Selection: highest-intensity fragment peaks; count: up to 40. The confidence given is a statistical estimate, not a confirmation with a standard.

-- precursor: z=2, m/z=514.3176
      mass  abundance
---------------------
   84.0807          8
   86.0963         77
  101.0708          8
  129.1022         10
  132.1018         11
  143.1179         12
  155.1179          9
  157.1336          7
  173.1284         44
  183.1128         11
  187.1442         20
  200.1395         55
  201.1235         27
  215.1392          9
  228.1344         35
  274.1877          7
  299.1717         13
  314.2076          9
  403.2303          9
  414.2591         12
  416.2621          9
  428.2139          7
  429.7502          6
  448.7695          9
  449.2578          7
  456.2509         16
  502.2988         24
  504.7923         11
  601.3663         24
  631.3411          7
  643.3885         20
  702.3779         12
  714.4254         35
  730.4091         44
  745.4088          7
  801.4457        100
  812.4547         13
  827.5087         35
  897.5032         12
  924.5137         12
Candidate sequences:
* SILAQVQRI | high, 99%
Modifications: none; Chemical formula: C45H82N14O13; Precursor error: +2.0 ppm; Backbone bonds with an ion: 5 of 8; Protein: Enhancer of mRNA-decapping protein 4 (EDC4, Q6P2E9); Taxon: Homo sapiens; Observed mass: 1026.621 Da; Order not shown by the fragments: S1-I2, Q5-V6, Q7-R8
Marked peaks: 132.1018 y1, 416.2621 y3, 643.3885 y5, 714.4254 y6, 827.5087 y7, 414.2591 y7++, 201.1235 b2, 314.2076 b3, 448.7695 b8++, 183.1128 b2-H2O, 173.1284 a2, 86.0963 imm(L/I), 101.0708 imm(Q)
Probable co-eluting peptide: NLAEVVERV (2+), giving 228.1344 b2, 274.1877 y2, 299.1717 b3, 403.2303 y3, 428.2139 b4, 502.2988 y4, 601.3663 y5, 730.4091 y6, 801.4457 y7

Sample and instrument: The material is from Homo sapiens. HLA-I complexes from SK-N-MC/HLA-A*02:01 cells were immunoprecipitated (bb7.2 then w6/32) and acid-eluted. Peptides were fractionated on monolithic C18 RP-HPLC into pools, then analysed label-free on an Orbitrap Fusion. Sample details: run type: fraction series; strain: SK-N-MC expressing HLA-A*02:01; material: cells; health: Ewing sarcoma; treatment: interferon gamma; dose: 100 IU/mL; time: 24 h; extract: HLA class I peptides (bb7.2 immunoprecipitation); fraction: 3. Digestion: none; peptides measured without protease treatment. Recorded with HCD fragmentation (instrument: Orbitrap Fusion).